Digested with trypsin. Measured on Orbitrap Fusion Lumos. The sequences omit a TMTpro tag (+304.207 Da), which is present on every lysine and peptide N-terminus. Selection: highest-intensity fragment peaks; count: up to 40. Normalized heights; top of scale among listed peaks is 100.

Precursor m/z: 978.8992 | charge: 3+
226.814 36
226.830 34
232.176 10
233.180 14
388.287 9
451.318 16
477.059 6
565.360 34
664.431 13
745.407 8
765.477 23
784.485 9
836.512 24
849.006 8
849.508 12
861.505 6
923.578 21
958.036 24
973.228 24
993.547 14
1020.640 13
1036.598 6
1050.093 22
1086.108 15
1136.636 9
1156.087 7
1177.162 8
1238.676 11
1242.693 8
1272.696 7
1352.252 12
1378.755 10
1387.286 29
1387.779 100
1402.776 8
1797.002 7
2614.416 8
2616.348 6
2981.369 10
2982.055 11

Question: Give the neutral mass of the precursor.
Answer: The expression (m/z − 1.00728) × 3 evaluates to 2933.676 Da.

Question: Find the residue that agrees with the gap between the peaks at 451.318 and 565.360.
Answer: They sit 114.042 apart, and that matches asparagine (N) (residue mass 114.043).

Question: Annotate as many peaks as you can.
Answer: 451.318 (y1) | 565.360 (y2) | 664.431 (y3) | 765.477 (y4) | 836.512 (y5) | 1020.640 (y7) | 784.485 (y9^2) | 849.006 (y10^2) | 923.578 (b3) | 1238.676 (b6) | 958.036 (b9^2) | 993.547 (b10^2) | 1050.093 (b11^2) | 1242.693 (b15^2) | 1177.162 (b14-NH3^2) | 973.228 (parent-NH3^3) | 849.508 (y10^2+i)

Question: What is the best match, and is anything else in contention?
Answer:
  AKDEADEKDAIATVNK | 99%

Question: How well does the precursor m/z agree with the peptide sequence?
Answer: Calc. m/z 978.9011, error -2.0 ppm.

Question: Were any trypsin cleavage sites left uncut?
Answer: The number of missed sites is 2: after K2 and K8.